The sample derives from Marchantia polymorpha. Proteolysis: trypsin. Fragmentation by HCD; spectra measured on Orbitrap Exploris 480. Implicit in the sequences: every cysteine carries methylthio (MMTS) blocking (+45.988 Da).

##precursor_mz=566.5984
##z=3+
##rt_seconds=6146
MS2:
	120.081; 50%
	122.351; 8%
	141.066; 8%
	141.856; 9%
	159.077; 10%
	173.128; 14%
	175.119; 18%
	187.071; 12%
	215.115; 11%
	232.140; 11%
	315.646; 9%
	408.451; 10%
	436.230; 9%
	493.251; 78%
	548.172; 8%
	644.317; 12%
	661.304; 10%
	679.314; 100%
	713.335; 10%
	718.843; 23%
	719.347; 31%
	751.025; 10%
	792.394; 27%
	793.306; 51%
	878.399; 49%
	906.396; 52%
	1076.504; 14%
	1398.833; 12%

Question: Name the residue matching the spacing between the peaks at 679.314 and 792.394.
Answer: The spacing of 113.080 matches leucine or isoleucine (L/I), whose residue mass is 113.084.

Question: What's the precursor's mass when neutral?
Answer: Applying (m/z − 1.00728) × 3 yields 1696.773 Da.

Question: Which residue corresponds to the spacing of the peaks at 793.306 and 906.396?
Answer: The residue matching the gap of 113.090 is leucine or isoleucine (L/I), residue mass 113.084.

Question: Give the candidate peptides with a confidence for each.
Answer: NFRPECLLGEGGFGR 0.99

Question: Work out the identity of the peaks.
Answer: {"y(1)": 175.12, "y(2)": 232.14, "y(4)": 436.23, "y(5)": 493.25, "y(7)": 679.31, "y(8)": 792.39, "y(13)^2+": 718.84, "b(5)": 644.32, "b(6)": 793.31, "b(7)": 906.40, "b(9)": 1076.50, "y(2)-17": 215.12, "y(7)-18": 661.30, "a(7)": 878.40, "internal-GE-28": 159.08, "internal-GE": 187.07, "imm. F": 120.08, "y(13)^2+ iso1": 719.35}

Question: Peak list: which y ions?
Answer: y1, y2, y4, y5, y7, y8 and y13.

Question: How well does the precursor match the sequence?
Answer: Error -4.7 ppm vs. calculated m/z 566.6011.

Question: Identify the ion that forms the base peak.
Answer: The peak at m/z 679.314 is the ion y(7), which here means the last 7 residues (GEGGFGR), charge 1+.

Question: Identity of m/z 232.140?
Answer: m/z 232.140, ion y(2), the last 2 residues (GR), charge 1+.